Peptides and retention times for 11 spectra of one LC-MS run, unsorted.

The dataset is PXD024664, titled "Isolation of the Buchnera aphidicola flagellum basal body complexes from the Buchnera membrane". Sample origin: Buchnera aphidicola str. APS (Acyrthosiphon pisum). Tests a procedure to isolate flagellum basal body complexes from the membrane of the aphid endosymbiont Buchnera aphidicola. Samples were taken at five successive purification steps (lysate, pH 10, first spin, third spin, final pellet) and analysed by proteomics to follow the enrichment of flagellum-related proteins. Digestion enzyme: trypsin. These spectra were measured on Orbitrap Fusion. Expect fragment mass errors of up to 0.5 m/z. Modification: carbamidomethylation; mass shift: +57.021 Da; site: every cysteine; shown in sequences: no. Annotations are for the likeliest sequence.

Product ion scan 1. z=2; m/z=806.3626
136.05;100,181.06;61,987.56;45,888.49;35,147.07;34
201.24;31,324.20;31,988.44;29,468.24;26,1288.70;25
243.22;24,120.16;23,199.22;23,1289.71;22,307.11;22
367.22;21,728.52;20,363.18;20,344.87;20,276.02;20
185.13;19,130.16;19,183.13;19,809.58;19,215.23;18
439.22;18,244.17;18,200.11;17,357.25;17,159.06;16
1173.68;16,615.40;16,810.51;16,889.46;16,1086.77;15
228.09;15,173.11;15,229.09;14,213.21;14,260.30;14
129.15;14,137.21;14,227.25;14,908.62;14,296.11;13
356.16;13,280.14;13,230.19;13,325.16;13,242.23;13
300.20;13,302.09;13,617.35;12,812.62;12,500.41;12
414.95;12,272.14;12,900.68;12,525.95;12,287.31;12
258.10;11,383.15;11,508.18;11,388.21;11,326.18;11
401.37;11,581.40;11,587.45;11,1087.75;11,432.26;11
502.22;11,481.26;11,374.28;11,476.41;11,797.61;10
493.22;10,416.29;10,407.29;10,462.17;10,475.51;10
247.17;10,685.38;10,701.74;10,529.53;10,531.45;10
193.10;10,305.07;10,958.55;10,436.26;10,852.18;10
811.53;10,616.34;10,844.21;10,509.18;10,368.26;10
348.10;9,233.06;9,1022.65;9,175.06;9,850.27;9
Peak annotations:
mz,ion
147.07,y1
367.22,y3
468.24,y4
581.40,y5
728.52,y6
888.49,y7
987.56,y8
1173.68,y10
587.45,y10²⁺
1288.70,y11
324.20,b2
439.22,b3
129.15,y1-H2O
130.16,y1-NH3
508.18,b4-H2O
296.11,a2
797.61,precursor-H2O²⁺
120.16,Imm-F
889.46,y7 13C
988.44,y8 13C
1289.71,y11 13C
Leading candidate: YCDSVVCFLTGYK
Assignment confidence: very strong, 99%
RT: 45.2 min

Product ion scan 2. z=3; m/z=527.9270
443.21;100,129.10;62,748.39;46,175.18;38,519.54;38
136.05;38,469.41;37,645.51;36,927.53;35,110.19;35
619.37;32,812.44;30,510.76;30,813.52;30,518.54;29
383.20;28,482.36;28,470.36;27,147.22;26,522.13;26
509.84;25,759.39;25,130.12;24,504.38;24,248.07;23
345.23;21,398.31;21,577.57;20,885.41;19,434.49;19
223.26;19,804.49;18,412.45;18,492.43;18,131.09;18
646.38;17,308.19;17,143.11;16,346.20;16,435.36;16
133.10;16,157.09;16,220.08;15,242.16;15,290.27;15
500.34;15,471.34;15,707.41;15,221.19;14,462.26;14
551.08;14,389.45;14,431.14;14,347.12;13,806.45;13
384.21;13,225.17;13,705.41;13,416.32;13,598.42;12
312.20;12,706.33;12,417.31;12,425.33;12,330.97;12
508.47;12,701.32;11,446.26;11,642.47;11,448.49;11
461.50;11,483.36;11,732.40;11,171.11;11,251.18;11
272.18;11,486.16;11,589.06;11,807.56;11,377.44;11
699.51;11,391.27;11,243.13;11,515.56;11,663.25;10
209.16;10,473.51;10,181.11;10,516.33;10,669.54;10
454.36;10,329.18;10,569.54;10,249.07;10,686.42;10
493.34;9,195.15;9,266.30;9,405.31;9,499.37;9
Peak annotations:
mz,ion
175.18,y1
312.20,y2
383.20,y3
482.36,y4
645.51,y5
759.39,y6
492.43,y8²⁺
577.57,y10²⁺
686.42,b7
412.45,b8²⁺
469.41,b9²⁺
551.08,b10²⁺
110.19,Imm-H
136.05,Imm-Y
483.36,y4 13C
646.38,y5 13C
Leading candidate: YGAHGISHNYVAHR
Assignment confidence: very strong, 99%
RT: 12.4 min

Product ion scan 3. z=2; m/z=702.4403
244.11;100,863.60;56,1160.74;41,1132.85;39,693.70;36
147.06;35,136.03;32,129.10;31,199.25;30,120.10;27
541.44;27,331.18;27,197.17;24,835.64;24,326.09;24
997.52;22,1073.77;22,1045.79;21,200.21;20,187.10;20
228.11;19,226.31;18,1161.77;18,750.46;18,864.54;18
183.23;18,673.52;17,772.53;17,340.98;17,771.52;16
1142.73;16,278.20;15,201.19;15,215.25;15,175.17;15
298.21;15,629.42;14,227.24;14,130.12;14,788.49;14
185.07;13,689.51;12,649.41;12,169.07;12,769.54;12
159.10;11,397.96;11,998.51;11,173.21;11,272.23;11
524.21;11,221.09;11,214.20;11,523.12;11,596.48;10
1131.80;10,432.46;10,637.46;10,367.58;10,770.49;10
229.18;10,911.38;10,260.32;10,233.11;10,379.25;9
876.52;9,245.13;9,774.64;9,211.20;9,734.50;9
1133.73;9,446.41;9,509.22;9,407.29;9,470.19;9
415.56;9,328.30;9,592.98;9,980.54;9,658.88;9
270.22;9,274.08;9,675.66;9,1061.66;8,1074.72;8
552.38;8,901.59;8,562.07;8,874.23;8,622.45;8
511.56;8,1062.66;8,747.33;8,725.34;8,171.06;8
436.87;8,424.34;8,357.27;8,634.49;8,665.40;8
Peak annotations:
mz,ion
147.06,y1
244.11,y2
331.18,y3
541.44,y5
980.54,y9
214.20,b2
424.34,b4
637.46,b6
750.46,b7
863.60,b8
1073.77,b10
1160.74,b11
129.10,y1-H2O
197.17,b2-NH3
407.29,b4-NH3
1142.73,b11-H2O
693.70,precursor-H2O²⁺
864.54,b8 13C
1074.72,b10 13C
1161.77,b11 13C
Leading candidate: GRPIVNLLPLSPK
Assignment confidence: very strong, 99%
RT: 33.7 min

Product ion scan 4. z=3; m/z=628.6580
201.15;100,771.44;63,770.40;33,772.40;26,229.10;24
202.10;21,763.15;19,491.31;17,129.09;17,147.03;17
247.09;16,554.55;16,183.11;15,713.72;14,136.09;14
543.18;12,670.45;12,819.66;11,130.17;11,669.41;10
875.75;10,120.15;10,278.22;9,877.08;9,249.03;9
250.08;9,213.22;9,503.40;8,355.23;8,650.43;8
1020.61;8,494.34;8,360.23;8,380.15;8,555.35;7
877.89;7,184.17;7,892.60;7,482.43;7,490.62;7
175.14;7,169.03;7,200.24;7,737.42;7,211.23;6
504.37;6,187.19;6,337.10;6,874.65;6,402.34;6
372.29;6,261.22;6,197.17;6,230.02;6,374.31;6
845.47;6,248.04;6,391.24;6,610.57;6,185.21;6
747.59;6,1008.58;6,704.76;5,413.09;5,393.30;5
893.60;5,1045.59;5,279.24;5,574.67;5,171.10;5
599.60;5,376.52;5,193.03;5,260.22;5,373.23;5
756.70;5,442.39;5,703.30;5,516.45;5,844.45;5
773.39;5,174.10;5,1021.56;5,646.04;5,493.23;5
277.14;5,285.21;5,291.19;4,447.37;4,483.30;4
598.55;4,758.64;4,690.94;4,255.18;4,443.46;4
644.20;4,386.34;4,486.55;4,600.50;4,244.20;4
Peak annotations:
mz,ion
147.03,y1
260.22,y2
374.31,y3
503.40,y4
650.43,y5
1020.61,y8
713.72,y11²⁺
819.66,y13²⁺
877.08,y14²⁺
247.09,b2
360.23,b3
129.09,y1-H2O
229.10,b2-H2O
763.15,y12²⁺ or y6
120.15,Imm-F
136.09,Imm-Y
1021.56,y8 13C
Leading candidate: MDLVNYKQEIFENIK
Assignment confidence: very strong, 99%
RT: 40.1 min

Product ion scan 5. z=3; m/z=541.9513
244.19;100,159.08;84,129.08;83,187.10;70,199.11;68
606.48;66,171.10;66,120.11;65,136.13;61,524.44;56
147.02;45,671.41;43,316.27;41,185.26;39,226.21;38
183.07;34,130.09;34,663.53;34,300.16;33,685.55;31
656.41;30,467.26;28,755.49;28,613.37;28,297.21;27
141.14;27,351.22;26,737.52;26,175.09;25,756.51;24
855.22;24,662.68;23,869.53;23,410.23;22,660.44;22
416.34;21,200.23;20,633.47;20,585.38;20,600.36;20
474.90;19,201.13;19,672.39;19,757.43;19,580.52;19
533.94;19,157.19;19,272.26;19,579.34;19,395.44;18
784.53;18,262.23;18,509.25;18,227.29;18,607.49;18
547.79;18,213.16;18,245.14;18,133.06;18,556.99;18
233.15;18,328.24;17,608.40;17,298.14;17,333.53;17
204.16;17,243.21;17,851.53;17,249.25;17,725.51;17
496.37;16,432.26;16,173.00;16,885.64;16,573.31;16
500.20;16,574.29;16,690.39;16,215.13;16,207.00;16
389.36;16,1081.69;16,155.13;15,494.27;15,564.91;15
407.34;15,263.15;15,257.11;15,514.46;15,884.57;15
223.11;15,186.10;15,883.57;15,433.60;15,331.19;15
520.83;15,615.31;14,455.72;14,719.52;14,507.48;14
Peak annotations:
mz,ion
147.02,y1
244.19,y2
600.36,y5
737.52,y6
556.99,y9²⁺
606.48,y10²⁺
187.10,b2
300.16,b3
129.08,y1-H2O
226.21,y2-H2O
494.27,b5-H2O
159.08,a2
272.26,a3
Leading candidate: DALIVDM[Oxidation]IHENIPK
Assignment confidence: very strong, 99%
RT: 34.3 min

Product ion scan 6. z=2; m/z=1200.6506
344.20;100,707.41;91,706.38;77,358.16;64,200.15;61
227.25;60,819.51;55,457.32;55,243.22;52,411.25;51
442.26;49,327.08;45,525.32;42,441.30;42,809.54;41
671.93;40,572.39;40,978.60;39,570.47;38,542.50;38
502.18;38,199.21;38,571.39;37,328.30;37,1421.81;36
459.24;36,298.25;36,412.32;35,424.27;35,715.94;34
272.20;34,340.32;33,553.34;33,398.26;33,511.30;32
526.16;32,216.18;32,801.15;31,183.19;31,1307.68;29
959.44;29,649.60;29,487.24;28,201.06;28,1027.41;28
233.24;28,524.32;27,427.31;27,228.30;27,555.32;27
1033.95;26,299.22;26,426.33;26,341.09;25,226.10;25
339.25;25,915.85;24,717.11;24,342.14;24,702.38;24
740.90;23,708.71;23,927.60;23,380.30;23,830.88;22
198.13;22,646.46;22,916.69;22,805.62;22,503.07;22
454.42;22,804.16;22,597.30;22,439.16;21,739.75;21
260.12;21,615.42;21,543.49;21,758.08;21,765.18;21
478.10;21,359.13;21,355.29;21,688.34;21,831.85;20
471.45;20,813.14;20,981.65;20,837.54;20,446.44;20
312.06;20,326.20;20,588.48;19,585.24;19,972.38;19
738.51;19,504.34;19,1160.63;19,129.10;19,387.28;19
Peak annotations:
mz,ion
358.16,y3
502.18,y5
706.38,y7
819.51,y8
1307.68,y12
227.25,b2
442.26,b4
570.47,b5
129.10,y1-H2O
243.22,y2-H2O
340.32,y3-H2O
427.31,y4-H2O
688.34,y7-H2O
424.27,b4-H2O
553.34,b5-NH3
199.21,a2
359.13,y3 13C
Leading candidate: LITNQPSIIICNTIIGFGSPNK
Assignment confidence: very strong, 99%
RT: 50.2 min

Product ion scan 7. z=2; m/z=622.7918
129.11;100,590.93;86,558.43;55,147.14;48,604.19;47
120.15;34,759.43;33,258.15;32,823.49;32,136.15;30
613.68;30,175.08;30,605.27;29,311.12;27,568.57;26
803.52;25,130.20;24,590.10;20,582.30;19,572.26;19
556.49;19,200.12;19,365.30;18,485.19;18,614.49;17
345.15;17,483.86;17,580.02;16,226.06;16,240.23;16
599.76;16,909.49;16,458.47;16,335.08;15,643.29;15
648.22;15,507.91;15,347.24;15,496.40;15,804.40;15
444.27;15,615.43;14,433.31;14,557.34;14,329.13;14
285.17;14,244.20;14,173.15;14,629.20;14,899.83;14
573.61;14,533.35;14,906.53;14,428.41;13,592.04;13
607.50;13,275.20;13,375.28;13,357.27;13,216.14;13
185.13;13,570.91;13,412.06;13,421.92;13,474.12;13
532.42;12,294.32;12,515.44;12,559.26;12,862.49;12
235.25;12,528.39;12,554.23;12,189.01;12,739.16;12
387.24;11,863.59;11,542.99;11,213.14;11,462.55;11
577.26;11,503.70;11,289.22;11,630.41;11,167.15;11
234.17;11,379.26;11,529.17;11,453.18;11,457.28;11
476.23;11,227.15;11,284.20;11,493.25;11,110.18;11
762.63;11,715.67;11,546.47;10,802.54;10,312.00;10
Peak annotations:
mz,ion
147.14,y1
275.20,y2
244.20,b2
375.28,b3
474.12,b4
823.49,b7
258.15,y2-NH3
226.06,b2-H2O
457.28,b4-NH3
129.11,a1
216.14,a2
347.24,a3
120.15,Imm-F
Leading candidate: RSMVM[Oxidation]SDFQK
Assignment confidence: very strong, 99%
RT: 14.9 min

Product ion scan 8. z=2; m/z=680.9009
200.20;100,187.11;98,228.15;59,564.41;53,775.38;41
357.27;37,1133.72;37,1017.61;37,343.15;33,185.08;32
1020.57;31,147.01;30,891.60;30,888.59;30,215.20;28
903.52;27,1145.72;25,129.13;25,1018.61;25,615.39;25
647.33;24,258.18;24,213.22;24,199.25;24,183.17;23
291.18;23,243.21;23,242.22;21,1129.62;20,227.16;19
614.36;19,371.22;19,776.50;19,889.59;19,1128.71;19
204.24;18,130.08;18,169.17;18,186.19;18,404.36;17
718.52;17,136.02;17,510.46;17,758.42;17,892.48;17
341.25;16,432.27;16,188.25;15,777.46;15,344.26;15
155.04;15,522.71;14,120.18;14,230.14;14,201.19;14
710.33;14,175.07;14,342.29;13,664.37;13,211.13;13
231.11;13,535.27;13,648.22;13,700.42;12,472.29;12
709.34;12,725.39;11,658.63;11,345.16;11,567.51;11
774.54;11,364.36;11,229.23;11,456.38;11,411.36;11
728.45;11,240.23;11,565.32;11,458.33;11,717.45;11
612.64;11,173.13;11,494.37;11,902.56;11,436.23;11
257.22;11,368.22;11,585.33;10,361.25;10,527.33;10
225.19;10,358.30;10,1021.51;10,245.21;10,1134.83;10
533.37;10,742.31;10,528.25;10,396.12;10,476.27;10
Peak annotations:
mz,ion
147.01,y1
357.27,y3
494.37,y4
361.25,y6²⁺
891.60,y8
1020.57,y9
1133.72,y10
567.51,y10²⁺
228.15,b2
341.25,b3
527.33,b5
129.13,y1-H2O
242.22,y2-H2O
243.21,y2-NH3
211.13,b2-NH3
200.20,a2
358.30,y3 13C
892.48,y8 13C
1021.51,y9 13C
1134.83,y10 13C
Leading candidate: NIIEGLNIHPIK
Assignment confidence: very strong, 99%
RT: 32.8 min

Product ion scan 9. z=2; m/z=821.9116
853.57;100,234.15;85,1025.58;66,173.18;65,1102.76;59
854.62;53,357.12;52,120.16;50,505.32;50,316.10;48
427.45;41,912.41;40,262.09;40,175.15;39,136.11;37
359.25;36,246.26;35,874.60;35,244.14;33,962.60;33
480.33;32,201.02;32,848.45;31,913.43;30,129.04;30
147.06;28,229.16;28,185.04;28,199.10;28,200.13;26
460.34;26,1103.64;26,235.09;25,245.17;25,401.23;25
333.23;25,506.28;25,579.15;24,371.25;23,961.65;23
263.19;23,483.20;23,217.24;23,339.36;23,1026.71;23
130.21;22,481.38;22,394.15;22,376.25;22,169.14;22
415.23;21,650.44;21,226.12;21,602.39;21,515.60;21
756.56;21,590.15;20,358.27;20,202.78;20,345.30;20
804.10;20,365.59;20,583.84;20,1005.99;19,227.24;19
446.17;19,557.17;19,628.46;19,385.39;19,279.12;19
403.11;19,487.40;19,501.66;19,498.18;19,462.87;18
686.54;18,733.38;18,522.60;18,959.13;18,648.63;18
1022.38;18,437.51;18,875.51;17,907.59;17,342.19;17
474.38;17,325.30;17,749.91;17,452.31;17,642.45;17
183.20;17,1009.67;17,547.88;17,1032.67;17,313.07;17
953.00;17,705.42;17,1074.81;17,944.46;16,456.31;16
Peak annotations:
mz,ion
147.06,y1
246.26,y2
333.23,y3
480.33,y4
650.44,y6
912.41,y8
1025.58,y9
262.09,b2
376.25,b3
505.32,b4
129.04,y1-H2O
229.16,y2-NH3
244.14,b2-H2O
359.25,b3-NH3
234.15,a2
120.16,Imm-F
913.43,y8 13C
1026.71,y9 13C
Leading candidate: NFNEIIDM[Oxidation]AVFSVK
Assignment confidence: very strong, 99%
RT: 49.1 min

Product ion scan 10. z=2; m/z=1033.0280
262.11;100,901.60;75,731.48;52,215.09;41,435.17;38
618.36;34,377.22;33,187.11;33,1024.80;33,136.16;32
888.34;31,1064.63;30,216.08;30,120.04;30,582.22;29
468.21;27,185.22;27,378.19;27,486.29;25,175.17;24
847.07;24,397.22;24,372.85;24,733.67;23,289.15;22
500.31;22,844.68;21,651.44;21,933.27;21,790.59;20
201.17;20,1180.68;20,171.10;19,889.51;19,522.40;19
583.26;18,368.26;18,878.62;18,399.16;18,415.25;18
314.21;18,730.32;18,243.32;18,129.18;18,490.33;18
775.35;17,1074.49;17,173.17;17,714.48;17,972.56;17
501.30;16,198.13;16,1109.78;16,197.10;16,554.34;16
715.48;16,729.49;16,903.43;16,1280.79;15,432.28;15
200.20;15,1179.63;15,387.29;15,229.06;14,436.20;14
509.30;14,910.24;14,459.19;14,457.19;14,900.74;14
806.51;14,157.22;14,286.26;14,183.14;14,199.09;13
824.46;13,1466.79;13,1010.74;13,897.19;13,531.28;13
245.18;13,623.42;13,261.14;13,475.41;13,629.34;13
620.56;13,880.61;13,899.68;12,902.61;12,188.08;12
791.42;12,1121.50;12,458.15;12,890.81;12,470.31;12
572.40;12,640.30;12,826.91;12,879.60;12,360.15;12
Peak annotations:
mz,ion
175.17,y1
435.17,y3
522.40,y4
651.44,y5
901.60,y7
972.56,y8
1109.78,y9
1466.79,y12
790.59,y13²⁺
847.07,y14²⁺
933.27,y16²⁺
201.17,b2
486.29,b5
157.22,y1-H2O
183.14,b2-H2O
468.21,b5-H2O
824.46,b8-H2O
173.17,a2
120.04,Imm-F
436.20,y3 13C
902.61,y7 13C
Leading candidate: TVGDILNENHAHIESFIR
Assignment confidence: very strong, 99%
RT: 35.9 min

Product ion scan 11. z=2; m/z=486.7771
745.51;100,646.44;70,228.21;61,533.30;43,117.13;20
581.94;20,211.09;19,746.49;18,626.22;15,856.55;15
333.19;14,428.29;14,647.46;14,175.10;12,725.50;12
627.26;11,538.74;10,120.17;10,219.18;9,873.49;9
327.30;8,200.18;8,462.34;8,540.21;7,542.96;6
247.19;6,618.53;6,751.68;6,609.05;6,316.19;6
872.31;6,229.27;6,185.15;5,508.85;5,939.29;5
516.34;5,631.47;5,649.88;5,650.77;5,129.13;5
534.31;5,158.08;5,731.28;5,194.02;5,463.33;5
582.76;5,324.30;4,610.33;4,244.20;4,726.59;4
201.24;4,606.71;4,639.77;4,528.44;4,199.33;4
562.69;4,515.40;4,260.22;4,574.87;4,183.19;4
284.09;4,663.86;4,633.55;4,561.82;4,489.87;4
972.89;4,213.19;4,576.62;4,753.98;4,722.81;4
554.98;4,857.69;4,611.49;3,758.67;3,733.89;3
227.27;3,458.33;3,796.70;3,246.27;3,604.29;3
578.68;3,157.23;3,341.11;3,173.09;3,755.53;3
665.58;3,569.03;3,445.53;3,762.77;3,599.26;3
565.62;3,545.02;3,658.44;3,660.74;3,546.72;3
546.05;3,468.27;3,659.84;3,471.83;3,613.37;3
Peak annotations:
mz,ion
175.10,y1
246.27,y2
333.19,y3
462.34,y4
533.30,y5
646.44,y6
745.51,y7
873.49,y8
228.21,b2
327.30,b3
316.19,y3-NH3
516.34,y5-NH3
856.55,y8-NH3
428.29,y8-H2O²⁺
211.09,b2-NH3
200.18,a2
534.31,y5 13C
647.46,y6 13C
746.49,y7 13C
857.69,y8-NH3 13C
Leading candidate: VQVLAESAR
Assignment confidence: very strong, 99%
RT: 17.2 min